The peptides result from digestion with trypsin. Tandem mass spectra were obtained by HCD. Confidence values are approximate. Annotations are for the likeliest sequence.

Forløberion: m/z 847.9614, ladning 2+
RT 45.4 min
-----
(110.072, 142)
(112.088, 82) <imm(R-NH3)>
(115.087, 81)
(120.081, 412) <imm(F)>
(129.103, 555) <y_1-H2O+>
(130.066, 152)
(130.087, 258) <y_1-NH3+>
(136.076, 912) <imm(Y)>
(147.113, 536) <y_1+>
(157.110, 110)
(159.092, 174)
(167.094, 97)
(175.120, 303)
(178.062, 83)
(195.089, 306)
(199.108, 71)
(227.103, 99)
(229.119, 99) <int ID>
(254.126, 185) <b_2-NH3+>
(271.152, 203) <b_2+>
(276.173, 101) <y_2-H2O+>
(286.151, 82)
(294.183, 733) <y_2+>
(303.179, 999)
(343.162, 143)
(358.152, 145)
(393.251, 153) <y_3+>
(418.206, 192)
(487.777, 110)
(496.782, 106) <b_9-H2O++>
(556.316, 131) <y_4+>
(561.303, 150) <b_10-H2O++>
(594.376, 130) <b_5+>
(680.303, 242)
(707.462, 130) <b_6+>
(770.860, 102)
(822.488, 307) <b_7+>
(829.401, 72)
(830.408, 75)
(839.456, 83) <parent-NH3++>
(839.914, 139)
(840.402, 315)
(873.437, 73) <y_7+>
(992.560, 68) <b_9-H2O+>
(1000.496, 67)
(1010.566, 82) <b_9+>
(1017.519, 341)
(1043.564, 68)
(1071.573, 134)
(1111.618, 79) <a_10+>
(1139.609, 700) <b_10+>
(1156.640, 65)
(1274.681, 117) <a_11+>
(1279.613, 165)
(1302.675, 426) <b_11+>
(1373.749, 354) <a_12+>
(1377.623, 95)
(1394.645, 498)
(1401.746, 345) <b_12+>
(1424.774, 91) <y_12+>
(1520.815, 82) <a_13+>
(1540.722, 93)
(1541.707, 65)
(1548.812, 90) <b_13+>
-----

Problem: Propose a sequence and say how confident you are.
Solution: NRPIIIDSTEYVFK - 0.99
Likely co-fragmented peptide: RPPGYAFIDFDDQR [z=2] - y_1+ 175.120, y_2+ 303.179, y_3+ 418.206, y_5+ 680.303, b_9+ 1017.519, b_11+ 1279.613, b_12+ 1394.645, y_13+ 1540.722